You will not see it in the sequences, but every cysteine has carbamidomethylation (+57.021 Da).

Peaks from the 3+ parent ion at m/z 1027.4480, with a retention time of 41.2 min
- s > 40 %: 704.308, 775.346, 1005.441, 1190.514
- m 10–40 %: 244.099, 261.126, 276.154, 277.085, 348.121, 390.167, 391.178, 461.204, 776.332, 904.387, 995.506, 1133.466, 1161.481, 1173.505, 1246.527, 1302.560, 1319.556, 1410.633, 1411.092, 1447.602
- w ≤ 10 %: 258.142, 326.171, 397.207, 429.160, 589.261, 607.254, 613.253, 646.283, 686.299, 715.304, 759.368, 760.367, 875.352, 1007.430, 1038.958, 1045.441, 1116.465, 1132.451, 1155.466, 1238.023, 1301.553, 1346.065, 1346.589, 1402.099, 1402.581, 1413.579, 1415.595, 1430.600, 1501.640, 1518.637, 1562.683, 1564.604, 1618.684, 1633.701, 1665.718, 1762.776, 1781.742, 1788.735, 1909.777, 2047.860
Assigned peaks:
* 276.15 = y2 +EK
* 391.18 = y3 +D
* 607.25 = y5 +SE
* 704.31 = y6 +P
* 775.35 = y7 +A
* 904.39 = y8 +E
* 1005.44 = y9 +T
* 1190.51 = y11 +GQ
* 1319.56 = y12 +E
* 1447.60 = y13 +Q
* 1518.64 = y14 +A
* 1665.72 = y15 +F
* 1909.78 = y17 +ED
* 1161.48 = y21^2+
* 1246.53 = y23^2+ +GI
* 1346.07 = y25^2+ +AQ
* 261.13 = b2 +LM[Oxidation]
* 390.17 = b3 +E
* 461.20 = b4 +A
* 589.26 = b5 +Q
* 646.28 = b6 +G
* 759.37 = b7 +I
* 1415.60 = b13
* 1562.68 = b14 +F
* 1633.70 = b15 +A
* 258.14 = y2-H2O
* 686.30 = y6-H2O
* 1116.47 = y10-NH3
* 1301.55 = y12-H2O
* 1430.60 = y13-NH3
* 715.30 = y13-H2O^2+
* 1501.64 = y14-NH3
* 1238.02 = y23-NH3^2+
* 1402.10 = y26-NH3^2+
* 326.17 = b3-CH4SO
* 397.21 = b4-CH4SO
* 277.09 = internal M[Oxidation]E
* 348.12 = internal M[Oxidation]EA
* 429.16 = internal PSED
Peptide: LM[Oxidation]EAQGISSTHEDFAQEGQTEAPSEDEK - almost certain, 99%
Chemical formula: C126H194N34O54S; Mass error: +0.7 ppm; Explained intensity: 75%; Bond coverage: 19 of 27; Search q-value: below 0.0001; Protein's organism: Nasonia vitripennis; Measured neutral mass: 3079.322 Da

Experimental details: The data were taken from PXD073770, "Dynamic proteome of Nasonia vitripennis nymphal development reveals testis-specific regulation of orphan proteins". The origin of the sample is Nasonia vitripennis. The peptides result from digestion with trypsin. The mass spectrometer used for acquisition was Q Exactive HF.